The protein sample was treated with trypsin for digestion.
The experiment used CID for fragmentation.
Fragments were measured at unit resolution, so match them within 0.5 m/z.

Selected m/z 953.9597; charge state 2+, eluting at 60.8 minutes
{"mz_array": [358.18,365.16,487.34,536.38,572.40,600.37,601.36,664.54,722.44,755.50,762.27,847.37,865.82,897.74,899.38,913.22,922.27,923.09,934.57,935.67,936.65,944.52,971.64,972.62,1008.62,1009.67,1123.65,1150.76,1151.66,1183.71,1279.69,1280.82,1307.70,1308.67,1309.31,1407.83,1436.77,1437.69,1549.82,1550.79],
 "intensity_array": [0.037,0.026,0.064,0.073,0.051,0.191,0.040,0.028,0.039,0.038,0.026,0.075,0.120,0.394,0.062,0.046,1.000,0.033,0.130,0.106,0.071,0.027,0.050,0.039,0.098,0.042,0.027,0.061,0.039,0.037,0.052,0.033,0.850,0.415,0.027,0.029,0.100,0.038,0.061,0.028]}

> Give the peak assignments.
m/z 1307.70: y12+
m/z 1308.67: y12+ isotope
m/z 897.74: y16++
m/z 600.37: b5+
m/z 1436.77: y13+
m/z 1008.62: y9+
m/z 899.38: b8+
m/z 1549.82: y14+
m/z 572.40: a5+
m/z 1009.67: y9+ isotope
m/z 601.36: b5+ isotope
m/z 1437.69: y13+ isotope
m/z 358.18: b3+
m/z 1550.79: y14+ isotope
m/z 664.54: y6+
m/z 1123.65: y10+
m/z 365.16: y3+

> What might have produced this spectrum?
- IPM[Oxidation]LEPSDSQEALDFAK - 99%

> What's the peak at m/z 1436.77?
That peak, m/z 1436.77, is y13+: the last 13 residues (EPSDSQEALDFAK), charge 1+.